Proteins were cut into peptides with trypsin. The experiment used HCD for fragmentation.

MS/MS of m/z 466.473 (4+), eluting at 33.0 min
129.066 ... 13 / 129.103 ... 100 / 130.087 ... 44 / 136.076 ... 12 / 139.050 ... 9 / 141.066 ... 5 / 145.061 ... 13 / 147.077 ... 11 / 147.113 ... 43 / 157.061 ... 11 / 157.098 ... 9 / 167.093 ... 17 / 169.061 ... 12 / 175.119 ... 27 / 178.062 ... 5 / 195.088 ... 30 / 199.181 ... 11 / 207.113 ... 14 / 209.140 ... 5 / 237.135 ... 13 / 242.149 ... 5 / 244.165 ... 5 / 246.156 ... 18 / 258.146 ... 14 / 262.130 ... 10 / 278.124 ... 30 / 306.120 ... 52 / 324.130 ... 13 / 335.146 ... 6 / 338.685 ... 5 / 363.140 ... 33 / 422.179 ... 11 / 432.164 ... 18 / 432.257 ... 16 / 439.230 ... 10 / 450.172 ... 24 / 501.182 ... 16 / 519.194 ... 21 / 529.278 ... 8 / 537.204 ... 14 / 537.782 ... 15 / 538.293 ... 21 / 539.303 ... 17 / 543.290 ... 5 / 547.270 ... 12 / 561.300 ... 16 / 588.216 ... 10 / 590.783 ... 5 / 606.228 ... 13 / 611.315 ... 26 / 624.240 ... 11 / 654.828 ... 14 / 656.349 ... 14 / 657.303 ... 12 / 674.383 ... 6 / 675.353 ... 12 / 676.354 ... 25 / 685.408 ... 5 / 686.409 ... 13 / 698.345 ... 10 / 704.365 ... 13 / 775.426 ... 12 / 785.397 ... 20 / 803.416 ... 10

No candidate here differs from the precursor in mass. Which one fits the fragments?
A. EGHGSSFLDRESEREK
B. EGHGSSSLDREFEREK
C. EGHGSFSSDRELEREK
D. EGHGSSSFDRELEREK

Best fit: D

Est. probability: 0.99
Fragment annotation: y1 +K 147.11, y3 +RE 432.26, y4 +E 561.30, y5 +L 674.38, y6 +E 803.42, y8^2 +DR 537.78, y9^2 +F 611.32, y10^2 +S 654.83, y11^2 +S 698.35, b3 +EGH 324.13, y1-18 129.10, y1-17 130.09, y2-18 258.15, y4-18 543.29, b2-18 169.06, b3-18 306.12, b4-18 363.14, b5-18 450.17, b6-18 537.20, b7-18 624.24